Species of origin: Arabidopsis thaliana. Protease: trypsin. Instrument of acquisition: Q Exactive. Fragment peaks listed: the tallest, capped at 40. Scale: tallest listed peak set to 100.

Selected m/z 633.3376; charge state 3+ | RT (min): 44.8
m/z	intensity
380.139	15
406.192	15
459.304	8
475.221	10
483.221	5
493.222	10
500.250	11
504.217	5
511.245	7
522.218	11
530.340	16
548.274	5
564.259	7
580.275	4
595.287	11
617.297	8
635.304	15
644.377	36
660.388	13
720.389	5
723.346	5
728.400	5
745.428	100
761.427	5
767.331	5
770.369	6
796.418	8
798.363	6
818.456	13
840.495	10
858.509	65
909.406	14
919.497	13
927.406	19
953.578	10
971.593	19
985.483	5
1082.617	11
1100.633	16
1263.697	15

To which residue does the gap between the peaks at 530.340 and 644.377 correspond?
The gap equals 114.037 and corresponds to asparagine (N), which has a residue mass of 114.043.

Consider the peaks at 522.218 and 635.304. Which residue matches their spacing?
Gap of 113.086 observed, consistent with residue mass 113.084 for leucine or isoleucine (L/I).

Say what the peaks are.
530.340 y(5), 644.377 y(6) +N, 745.428 y(7) +T, 858.509 y(8) +L, 971.593 y(9) +I, 1100.633 y(10) +E, 1263.697 y(11) +Y, 522.218 b(5), 635.304 b(6) +L, 798.363 b(7) +Y, 927.406 b(8) +E, 728.400 y(7)-NH3, 840.495 y(8)-H2O, 953.578 y(9)-H2O, 1082.617 y(10)-H2O, 761.427 y(13)-H2O++, 504.217 b(5)-H2O, 617.297 b(6)-H2O, 909.406 b(8)-H2O, 770.369 a(7)

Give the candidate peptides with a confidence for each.
  AASEYLYEILTNANVVK - 99%

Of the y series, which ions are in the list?
y5, y6, y7, y8, y9, y10 and y11.